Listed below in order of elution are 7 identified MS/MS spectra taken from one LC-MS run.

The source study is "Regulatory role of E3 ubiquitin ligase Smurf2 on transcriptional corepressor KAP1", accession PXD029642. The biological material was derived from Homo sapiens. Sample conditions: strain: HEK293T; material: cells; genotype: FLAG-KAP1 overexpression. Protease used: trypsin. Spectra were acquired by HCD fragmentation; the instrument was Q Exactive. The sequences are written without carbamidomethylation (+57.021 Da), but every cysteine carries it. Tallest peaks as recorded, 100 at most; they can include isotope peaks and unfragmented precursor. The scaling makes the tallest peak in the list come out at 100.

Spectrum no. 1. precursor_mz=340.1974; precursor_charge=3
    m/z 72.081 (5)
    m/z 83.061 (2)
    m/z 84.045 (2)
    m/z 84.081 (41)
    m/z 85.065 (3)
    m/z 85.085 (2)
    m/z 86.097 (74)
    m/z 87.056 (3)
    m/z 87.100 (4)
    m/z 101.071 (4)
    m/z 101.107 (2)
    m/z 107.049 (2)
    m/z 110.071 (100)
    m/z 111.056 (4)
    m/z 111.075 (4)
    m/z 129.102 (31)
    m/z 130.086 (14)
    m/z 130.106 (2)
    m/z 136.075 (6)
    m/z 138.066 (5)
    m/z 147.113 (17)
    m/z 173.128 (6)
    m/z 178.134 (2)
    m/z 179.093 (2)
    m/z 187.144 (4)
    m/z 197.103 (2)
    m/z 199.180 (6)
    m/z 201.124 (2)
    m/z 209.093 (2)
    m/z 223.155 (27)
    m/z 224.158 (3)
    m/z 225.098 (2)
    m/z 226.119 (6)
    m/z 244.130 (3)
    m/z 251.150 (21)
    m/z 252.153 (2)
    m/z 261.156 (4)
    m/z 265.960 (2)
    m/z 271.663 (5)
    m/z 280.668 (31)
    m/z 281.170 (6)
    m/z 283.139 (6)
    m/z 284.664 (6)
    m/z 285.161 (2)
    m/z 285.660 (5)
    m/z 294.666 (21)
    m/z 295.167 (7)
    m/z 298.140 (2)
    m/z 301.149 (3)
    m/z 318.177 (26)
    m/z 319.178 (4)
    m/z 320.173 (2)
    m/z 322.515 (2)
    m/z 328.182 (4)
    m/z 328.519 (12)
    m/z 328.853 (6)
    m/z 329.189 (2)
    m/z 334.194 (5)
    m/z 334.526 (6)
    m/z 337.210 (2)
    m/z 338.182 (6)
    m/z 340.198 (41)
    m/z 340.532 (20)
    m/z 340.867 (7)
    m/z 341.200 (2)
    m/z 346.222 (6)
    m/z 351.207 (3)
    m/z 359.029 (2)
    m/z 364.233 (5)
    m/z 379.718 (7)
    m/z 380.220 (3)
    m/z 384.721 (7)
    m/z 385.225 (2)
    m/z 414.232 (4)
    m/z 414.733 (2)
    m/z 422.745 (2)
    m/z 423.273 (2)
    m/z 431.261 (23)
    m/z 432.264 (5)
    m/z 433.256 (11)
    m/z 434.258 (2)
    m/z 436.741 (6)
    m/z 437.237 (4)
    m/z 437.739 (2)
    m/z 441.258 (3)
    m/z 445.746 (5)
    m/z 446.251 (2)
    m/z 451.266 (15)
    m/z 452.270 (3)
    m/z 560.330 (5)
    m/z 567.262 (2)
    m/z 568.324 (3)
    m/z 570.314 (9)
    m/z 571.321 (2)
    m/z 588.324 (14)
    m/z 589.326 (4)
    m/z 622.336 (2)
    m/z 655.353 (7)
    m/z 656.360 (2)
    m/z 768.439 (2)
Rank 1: HILSHIGNK - 99%
Formula: C45H75N15O12; Mass error: -1.6 ppm; Order not shown by the fragments: H1-I2
Explained peaks: 84.081: imm K-NH3, 85.085: imm K-NH3+i, 86.097: imm L/I, 87.056: imm N, 87.100: imm L/I+i, 101.107: imm K, 110.071: imm H, 111.075: imm H+i, 129.102: y1-H2O, 130.086: y1-NH3, 130.106: y1-H2O+i, 147.113: y1, 173.128: internal LS-CO, 197.103: internal SH-CO, 201.124: internal LS, 223.155: a2, 224.158: a2+i, 225.098: internal SH, 244.130: y2-NH3, 251.150: b2, 252.153: b2+i, 261.156: y2, 284.664: y5(2+), 285.660: b5-H2O(2+), 294.666: b5(2+), 295.167: b5(2+)+i, 301.149: y3-NH3, 318.177: y3, 319.178: y3+i, 320.173: internal LSH-H2O, 328.182: y6(2+), 334.194: parent-H2O(3+), 334.526: parent-NH3(3+), 338.182: internal LSH, 340.198: parent(3+), 340.532: parent(3+)+i, 340.867: parent(3+)+2i, 341.200: parent(3+)+3i, 346.222: b3-H2O, 351.207: b6(2+), 364.233: b3, 379.718: b7(2+), 380.220: b7(2+)+i, 384.721: y7(2+), 385.225: y7(2+)+i, 414.232: y4-NH3, 423.273: a4, 431.261: y4, 432.264: y4+i, 433.256: b4-H2O, 434.258: b4-H2O+i, 436.741: b8(2+), 451.266: b4, 452.270: b4+i, 560.330: a5, 568.324: y5, 570.314: b5-H2O, 571.321: b5-H2O+i, 588.324: b5, 589.326: b5+i, 655.353: y6, 656.360: y6+i, 768.439: y7

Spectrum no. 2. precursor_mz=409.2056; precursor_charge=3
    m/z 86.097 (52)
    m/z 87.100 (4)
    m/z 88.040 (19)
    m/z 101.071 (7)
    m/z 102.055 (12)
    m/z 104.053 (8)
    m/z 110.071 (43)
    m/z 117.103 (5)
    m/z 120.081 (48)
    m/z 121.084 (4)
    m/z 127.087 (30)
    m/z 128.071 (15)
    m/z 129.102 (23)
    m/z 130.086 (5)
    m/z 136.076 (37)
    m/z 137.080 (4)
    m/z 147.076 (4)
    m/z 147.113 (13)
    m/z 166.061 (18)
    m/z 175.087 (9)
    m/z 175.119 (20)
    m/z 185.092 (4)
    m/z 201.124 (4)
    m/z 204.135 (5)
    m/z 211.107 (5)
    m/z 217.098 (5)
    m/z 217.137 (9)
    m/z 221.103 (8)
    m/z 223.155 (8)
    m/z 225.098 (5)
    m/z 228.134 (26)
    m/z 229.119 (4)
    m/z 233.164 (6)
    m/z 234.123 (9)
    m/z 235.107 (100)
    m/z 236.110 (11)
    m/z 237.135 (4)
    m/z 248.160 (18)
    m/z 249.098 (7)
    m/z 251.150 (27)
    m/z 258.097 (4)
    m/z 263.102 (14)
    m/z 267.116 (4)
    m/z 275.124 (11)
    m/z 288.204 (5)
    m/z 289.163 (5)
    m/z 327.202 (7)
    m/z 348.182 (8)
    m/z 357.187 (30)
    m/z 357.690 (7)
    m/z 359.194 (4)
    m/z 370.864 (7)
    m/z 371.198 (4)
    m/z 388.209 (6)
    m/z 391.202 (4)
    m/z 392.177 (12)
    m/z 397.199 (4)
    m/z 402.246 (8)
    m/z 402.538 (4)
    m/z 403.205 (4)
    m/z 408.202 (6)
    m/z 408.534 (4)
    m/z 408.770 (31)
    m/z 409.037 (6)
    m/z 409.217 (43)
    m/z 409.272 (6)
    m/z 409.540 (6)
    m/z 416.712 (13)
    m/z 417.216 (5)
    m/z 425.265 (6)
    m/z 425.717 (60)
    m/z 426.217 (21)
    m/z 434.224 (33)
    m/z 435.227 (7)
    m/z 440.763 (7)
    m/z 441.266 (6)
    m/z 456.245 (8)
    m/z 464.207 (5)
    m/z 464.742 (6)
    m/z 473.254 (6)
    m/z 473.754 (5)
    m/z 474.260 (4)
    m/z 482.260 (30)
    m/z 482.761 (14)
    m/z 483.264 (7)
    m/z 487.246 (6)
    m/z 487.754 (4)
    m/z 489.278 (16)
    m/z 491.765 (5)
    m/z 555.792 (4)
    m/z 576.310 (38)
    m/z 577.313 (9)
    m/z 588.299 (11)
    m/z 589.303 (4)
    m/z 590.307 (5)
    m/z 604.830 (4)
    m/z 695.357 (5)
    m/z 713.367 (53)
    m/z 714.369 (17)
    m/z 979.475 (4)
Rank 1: DFIHHSSLNR - 99%
Formula: C53H80N18O16; Mass error: -4.1 ppm; Order not shown by the fragments: none
Explained peaks: 86.097: imm L/I, 87.100: imm L/I+i, 88.040: a1, 110.071: imm H, 120.081: imm F, 121.084: imm F+i, 175.119: y1, 201.124: internal SL, 223.155: internal IH-CO, 225.098: internal HS, 228.134: internal LN, 235.107: a2, 236.110: a2+i, 251.150: internal IH, 263.102: b2, 275.124: internal HH, 289.163: y2, 348.182: y6-H2O(2+), 357.187: y6(2+), 357.690: y6(2+)+i, 370.864: y9(3+), 371.198: y9(3+)+i, 388.209: internal IHH, 402.246: y3, 403.205: parent-H2O(3+), 416.712: y7-H2O(2+), 417.216: y7-H2O(2+)+i, 425.717: y7(2+), 426.217: y7(2+)+i, 473.254: y8-H2O(2+), 473.754: y8-H2O(2+)+i, 474.260: y8-H2O(2+)+2i, 482.260: y8(2+), 482.761: y8(2+)+i, 483.264: y8(2+)+2i, 489.278: y4, 555.792: y9(2+), 576.310: y5, 577.313: y5+i, 695.357: y6-H2O, 713.367: y6, 714.369: y6+i

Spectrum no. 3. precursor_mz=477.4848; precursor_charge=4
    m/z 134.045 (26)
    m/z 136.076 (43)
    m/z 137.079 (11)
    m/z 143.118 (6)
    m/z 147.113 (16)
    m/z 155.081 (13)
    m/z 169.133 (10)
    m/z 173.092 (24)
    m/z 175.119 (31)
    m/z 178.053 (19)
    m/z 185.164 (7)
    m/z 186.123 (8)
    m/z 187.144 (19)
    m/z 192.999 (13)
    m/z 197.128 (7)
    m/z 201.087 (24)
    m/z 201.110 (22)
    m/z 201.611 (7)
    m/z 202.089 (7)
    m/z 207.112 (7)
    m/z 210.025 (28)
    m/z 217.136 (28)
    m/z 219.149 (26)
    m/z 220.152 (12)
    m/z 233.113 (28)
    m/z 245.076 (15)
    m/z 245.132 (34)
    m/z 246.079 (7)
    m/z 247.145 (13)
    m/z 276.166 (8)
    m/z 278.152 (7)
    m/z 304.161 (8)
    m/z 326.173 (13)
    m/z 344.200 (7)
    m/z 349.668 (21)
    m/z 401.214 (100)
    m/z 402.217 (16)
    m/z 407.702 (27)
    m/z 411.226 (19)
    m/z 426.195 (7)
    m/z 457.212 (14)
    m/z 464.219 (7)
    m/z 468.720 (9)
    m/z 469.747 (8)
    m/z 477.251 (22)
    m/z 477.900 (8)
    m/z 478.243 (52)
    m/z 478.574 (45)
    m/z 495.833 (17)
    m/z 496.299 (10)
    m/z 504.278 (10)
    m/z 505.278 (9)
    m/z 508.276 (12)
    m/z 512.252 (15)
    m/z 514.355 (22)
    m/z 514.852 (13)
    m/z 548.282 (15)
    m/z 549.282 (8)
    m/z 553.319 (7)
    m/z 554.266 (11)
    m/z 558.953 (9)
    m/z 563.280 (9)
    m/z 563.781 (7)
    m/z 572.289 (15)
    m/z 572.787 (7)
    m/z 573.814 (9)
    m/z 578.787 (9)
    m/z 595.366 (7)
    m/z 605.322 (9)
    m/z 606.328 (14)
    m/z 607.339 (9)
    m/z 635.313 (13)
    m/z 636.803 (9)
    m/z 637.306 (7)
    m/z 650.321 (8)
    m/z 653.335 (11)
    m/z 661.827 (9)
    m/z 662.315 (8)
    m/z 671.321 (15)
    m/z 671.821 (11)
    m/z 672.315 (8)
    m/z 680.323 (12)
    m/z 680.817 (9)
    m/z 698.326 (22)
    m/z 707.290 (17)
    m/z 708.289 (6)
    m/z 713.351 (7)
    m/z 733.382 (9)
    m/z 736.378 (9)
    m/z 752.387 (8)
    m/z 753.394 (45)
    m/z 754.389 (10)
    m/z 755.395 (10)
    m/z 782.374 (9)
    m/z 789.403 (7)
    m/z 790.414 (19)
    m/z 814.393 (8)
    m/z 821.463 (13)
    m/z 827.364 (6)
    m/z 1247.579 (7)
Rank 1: QRKTEELEEESFPER - 99%
Formula: C80H127N23O31; Mass error: +1.7 ppm; Order not shown by the fragments: Q1-E9
Explained peaks: 175.119: y1, 201.110: y3(2+), 201.611: y3(2+)+i, 304.161: y2, 401.214: y3, 402.217: y3+i, 496.299: b4-H2O, 548.282: y4, 549.282: y4+i, 563.280: b9-H2O(2+), 563.781: b9-H2O(2+)+i, 572.289: b9(2+), 572.787: b9(2+)+i, 635.313: y5, 636.803: b10(2+), 637.306: b10(2+)+i, 671.321: b11-H2O(2+), 671.821: b11-H2O(2+)+i, 680.323: b11(2+), 754.389: b6-H2O, 755.395: b6-H2O+i

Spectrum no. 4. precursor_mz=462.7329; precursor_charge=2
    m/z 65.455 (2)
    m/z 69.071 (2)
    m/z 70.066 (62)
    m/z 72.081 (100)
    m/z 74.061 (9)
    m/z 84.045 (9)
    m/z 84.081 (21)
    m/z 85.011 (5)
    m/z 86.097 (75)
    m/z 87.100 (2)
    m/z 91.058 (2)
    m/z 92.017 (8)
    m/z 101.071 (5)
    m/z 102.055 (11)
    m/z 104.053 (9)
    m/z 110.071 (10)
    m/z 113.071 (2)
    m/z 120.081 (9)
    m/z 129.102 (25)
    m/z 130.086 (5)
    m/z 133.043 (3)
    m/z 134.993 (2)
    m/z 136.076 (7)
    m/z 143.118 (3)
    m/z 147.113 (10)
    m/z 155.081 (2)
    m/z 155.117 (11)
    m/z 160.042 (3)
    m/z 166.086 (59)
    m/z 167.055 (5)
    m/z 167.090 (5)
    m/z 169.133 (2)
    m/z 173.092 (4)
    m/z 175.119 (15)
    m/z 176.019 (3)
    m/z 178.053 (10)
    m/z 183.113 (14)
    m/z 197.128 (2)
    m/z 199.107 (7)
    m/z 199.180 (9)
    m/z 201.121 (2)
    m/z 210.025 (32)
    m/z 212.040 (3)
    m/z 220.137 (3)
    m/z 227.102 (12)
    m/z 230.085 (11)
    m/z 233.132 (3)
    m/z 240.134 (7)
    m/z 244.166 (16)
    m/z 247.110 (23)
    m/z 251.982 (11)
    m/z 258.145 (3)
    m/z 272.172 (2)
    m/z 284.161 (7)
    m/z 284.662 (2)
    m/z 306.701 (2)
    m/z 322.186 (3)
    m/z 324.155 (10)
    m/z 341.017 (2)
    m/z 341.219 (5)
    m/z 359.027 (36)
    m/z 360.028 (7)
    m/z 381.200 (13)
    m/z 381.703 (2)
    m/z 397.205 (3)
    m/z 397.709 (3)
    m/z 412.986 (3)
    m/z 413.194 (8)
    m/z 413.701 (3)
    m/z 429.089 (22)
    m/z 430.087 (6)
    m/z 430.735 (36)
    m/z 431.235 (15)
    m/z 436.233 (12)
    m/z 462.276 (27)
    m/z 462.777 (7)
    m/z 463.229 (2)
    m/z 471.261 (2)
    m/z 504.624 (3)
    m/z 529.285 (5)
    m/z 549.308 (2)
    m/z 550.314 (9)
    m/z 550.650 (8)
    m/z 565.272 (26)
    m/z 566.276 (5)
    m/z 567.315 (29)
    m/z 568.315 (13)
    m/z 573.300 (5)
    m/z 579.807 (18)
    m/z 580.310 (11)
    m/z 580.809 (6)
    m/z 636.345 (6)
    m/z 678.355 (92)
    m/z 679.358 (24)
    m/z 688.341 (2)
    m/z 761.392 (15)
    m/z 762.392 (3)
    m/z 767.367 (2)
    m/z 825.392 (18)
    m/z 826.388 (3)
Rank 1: VM(ox)LENFR - 99%
Formula: C40H65N11O12S; Mass error: -2.4 ppm; Order not shown by the fragments: none
Explained peaks: 72.081: imm V, 84.045: imm E-H2O, 86.097: imm L/I, 87.100: imm L/I+i, 102.055: imm E, 104.053: imm M, 120.081: imm F, 175.119: y1, 183.113: b2-CH4SO, 247.110: b2, 322.186: y2, 430.735: parent-CH4SO(2+), 431.235: parent-CH4SO(2+)+i, 436.233: y3, 565.272: y4, 566.276: y4+i, 678.355: y5, 679.358: y5+i, 761.392: y6-CH4SO, 762.392: y6-CH4SO+i, 825.392: y6, 826.388: y6+i

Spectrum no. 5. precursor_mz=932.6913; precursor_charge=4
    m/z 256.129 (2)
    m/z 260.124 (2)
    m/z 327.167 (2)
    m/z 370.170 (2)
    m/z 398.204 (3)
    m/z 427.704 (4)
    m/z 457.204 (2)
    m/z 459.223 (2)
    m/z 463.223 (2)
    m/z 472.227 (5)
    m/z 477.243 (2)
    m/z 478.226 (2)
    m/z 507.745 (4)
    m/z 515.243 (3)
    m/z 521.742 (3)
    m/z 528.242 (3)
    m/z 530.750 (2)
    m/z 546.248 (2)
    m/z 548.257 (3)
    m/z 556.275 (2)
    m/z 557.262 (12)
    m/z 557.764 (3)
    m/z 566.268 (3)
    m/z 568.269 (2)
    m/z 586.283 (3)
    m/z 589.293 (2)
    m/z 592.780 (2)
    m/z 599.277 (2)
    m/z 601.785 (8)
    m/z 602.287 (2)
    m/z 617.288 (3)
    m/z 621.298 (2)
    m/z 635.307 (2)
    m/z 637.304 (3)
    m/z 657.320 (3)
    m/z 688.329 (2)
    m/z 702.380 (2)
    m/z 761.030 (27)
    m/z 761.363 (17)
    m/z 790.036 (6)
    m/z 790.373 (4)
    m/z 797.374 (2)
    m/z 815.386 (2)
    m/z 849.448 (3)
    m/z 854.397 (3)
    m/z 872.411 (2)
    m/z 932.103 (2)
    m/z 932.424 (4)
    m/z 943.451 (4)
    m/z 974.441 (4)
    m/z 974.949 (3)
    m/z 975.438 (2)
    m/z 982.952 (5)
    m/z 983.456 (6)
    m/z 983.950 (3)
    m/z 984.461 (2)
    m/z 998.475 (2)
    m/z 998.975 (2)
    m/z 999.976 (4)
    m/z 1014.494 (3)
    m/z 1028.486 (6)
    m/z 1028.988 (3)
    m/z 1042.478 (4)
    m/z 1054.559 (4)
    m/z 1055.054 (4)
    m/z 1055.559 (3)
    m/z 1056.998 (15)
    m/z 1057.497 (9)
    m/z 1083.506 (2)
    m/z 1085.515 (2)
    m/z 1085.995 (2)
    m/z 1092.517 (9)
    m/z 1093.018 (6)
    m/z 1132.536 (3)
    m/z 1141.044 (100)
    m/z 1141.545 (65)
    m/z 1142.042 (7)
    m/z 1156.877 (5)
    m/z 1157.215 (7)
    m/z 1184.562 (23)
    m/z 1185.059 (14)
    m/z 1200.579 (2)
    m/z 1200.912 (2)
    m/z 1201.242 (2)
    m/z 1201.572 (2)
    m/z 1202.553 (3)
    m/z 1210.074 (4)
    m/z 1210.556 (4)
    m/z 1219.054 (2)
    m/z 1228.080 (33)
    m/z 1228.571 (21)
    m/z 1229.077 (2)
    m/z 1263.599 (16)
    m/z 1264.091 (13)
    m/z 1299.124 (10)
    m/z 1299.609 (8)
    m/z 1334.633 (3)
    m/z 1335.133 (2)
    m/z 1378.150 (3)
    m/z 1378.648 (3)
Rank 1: STAPSAAASASASAAASSPAGGGAEALELLEHCGVCRER - 99%
Formula: C150H247N49O58S2; Mass error: +0.9 ppm; Order not shown by the fragments: S1-A3, P4-A6, S9-A10, S11-A12, G23-R39
Explained peaks: 256.129: internal APS, 260.124: b3, 327.167: internal APSA, 398.204: internal PSAAA, 515.243: b6, 568.269: b7-H2O, 586.283: b7, 657.320: b8, 761.030: y21(3+), 761.363: y21(3+)+i, 790.036: y22(3+), 790.373: y22(3+)+i, 797.374: b10-H2O, 815.386: b10, 999.976: y17(2+), 1028.486: y18(2+), 1028.988: y18(2+)+i, 1042.478: b13-H2O, 1056.998: y19(2+), 1057.497: y19(2+)+i, 1083.506: y20-H2O(2+), 1092.517: y20(2+), 1093.018: y20(2+)+i, 1132.536: y21-NH3(2+), 1141.044: y21(2+), 1141.545: y21(2+)+i, 1142.042: y21(2+)+2i, 1156.877: y36(3+), 1157.215: y36(3+)+i, 1184.562: y22(2+), 1185.059: y22(2+)+i, 1202.553: b15, 1219.054: y23-H2O(2+), 1228.080: y23(2+), 1228.571: y23(2+)+i, 1229.077: y23(2+)+2i, 1263.599: y24(2+), 1264.091: y24(2+)+i, 1299.124: y25(2+), 1334.633: y26(2+), 1335.133: y26(2+)+i, 1378.150: y27(2+), 1378.648: y27(2+)+i

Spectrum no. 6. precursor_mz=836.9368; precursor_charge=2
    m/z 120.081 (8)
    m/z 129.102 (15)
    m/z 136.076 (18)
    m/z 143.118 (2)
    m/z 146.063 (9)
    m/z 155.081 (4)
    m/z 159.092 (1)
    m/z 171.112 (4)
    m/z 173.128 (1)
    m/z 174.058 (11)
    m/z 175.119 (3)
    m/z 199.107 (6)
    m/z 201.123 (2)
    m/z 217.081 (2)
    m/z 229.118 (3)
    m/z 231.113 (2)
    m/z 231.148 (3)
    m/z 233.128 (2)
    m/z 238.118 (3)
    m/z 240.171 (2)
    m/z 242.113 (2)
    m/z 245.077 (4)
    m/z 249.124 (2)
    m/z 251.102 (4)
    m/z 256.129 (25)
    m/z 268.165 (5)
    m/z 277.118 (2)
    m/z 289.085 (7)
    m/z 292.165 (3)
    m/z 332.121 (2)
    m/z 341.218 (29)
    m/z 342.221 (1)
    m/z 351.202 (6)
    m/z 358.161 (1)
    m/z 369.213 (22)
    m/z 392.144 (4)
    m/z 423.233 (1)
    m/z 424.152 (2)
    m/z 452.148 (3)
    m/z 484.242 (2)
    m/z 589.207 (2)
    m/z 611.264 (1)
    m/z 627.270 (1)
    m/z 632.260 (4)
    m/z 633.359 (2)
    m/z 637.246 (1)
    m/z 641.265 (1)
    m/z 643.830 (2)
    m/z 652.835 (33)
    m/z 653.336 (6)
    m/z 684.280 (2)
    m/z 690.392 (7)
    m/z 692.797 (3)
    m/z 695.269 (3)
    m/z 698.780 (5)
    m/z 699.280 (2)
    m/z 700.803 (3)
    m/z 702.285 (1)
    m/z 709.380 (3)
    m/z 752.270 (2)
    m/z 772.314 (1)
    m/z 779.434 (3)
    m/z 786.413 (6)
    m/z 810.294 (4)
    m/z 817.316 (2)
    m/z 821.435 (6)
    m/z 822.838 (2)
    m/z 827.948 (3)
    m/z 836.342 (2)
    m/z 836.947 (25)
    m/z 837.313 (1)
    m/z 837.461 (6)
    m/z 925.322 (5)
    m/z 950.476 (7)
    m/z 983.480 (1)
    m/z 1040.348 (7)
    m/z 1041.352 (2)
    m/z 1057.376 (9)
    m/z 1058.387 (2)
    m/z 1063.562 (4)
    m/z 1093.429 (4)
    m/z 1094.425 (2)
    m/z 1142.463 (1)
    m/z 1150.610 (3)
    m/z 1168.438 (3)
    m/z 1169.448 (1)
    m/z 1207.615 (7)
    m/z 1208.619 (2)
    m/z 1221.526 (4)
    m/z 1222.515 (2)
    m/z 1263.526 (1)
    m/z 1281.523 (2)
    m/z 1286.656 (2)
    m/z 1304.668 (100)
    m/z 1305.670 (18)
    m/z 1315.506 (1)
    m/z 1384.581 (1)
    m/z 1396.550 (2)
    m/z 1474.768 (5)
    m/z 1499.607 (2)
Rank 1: TPGLPGSLEMGPLTFR - 99%
Formula: C75H121N19O22S; Mass error: -3.8 ppm; Order not shown by the fragments: G11-L13, T14-F15
Explained peaks: 120.081: imm F, 155.081: internal PG, 171.112: a2, 173.128: internal SL-CO, 175.119: y1, 199.107: b2, 201.123: internal SL, 231.113: internal TF-H2O, 238.118: b3-H2O, 242.113: internal PGS, 249.124: internal TF, 256.129: b3, 268.165: internal PGL, 341.218: a4, 342.221: a4+i, 351.202: b4-H2O, 369.213: b4, 423.233: y3, 484.242: internal PGSLE, 643.830: y12-H2O(2+), 652.835: y12(2+), 653.336: y12(2+)+i, 690.392: y6, 709.380: y13(2+), 786.413: y15(2+), 821.435: y7, 827.948: parent-H2O(2+), 950.476: y8, 983.480: b10, 1063.562: y9, 1150.610: y10, 1207.615: y11, 1208.619: y11+i, 1286.656: y12-H2O, 1304.668: y12, 1305.670: y12+i, 1474.768: y14

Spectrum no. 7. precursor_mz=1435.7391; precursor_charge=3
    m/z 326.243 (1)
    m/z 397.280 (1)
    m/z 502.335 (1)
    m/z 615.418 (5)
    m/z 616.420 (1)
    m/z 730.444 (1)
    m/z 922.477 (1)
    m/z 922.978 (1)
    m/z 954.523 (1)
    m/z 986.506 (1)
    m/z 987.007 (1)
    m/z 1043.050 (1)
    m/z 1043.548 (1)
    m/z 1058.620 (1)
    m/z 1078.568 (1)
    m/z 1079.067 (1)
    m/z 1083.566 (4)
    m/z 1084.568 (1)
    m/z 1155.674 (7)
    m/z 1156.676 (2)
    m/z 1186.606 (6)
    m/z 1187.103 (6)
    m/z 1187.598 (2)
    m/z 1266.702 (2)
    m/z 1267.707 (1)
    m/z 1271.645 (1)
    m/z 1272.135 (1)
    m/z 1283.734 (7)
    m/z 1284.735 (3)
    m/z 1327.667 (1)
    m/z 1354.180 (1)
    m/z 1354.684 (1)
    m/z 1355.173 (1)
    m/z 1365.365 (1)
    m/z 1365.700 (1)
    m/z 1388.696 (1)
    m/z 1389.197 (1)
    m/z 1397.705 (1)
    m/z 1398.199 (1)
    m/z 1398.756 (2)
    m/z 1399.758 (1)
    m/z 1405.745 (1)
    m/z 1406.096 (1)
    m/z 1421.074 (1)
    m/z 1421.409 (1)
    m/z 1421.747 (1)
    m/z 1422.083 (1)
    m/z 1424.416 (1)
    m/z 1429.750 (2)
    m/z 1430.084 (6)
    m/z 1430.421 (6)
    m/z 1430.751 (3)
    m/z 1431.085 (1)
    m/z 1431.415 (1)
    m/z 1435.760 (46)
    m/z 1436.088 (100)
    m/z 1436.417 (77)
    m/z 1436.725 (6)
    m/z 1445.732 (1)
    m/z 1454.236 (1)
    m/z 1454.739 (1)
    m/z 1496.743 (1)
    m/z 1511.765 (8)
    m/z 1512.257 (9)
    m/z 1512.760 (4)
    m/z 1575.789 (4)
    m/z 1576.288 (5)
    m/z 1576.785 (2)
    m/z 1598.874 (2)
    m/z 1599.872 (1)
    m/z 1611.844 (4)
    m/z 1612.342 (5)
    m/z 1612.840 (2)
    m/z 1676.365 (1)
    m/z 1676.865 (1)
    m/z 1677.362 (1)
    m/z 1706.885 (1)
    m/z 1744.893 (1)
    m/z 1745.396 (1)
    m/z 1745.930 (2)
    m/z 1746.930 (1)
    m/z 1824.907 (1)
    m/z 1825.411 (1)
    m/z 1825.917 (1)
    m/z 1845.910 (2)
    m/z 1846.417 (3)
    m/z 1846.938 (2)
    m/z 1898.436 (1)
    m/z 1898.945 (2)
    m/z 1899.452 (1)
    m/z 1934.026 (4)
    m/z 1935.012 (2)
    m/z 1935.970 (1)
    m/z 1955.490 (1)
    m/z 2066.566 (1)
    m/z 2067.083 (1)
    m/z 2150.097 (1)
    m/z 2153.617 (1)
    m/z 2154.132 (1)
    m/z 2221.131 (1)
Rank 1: VLLALFCHEPCRPLHQLATDSTFSLDQPGGTLDLTLIR - 99%
Formula: C191H306N52O57S2; Mass error: -3.0 ppm; Order not shown by the fragments: V1-L3, P10-R12, P13-L14, T19-D20, S21-T22, G29-L32, T35-R38
Explained peaks: 326.243: b3, 397.280: b4, 502.335: y4, 615.418: y5, 616.420: y5+i, 730.444: y6, 922.477: b15(2+), 922.978: b15(2+)+i, 954.523: b8, 986.506: b16(2+), 987.007: b16(2+)+i, 1043.050: b17(2+), 1043.548: b17(2+)+i, 1058.620: y10, 1078.568: b18(2+), 1079.067: b18(2+)+i, 1083.566: b9, 1084.568: b9+i, 1155.674: y11, 1156.676: y11+i, 1186.606: b20(2+), 1187.103: b20(2+)+i, 1187.598: b20(2+)+2i, 1266.702: y12-NH3, 1267.707: y12-NH3+i, 1271.645: b22-H2O(2+), 1283.734: y12, 1284.735: y12+i, 1354.180: b23(2+), 1354.684: b23(2+)+i, 1388.696: b24-H2O(2+), 1389.197: b24-H2O(2+)+i, 1397.705: b24(2+), 1398.199: b24(2+)+i, 1398.756: y13, 1399.758: y13+i, 1429.750: parent-H2O(3+), 1430.084: parent-H2O(3+)+i, 1430.421: parent-H2O(3+)+2i, 1430.751: parent-H2O(3+)+3i, 1454.236: b25(2+), 1454.739: b25(2+)+i, 1496.743: b12, 1511.765: b26(2+), 1512.257: b26(2+)+i, 1512.760: b26(2+)+2i, 1575.789: b27(2+), 1576.288: b27(2+)+i, 1576.785: b27(2+)+2i, 1598.874: y15, 1599.872: y15+i, 1611.844: y29(2+), 1612.342: y29(2+)+i, 1612.840: y29(2+)+2i, 1676.365: y30(2+), 1676.865: y30(2+)+i, 1677.362: y30(2+)+2i, 1706.885: b14, 1744.893: y31(2+), 1745.396: y31(2+)+i, 1745.930: y16, 1746.930: y16+i, 1824.907: y32(2+), 1825.411: y32(2+)+i, 1825.917: y32(2+)+2i, 1845.910: b33(2+), 1846.417: b33(2+)+i, 1898.436: y33(2+), 1898.945: y33(2+)+i, 1899.452: y33(2+)+2i, 1934.026: y18, 2150.097: y20, 2221.131: y21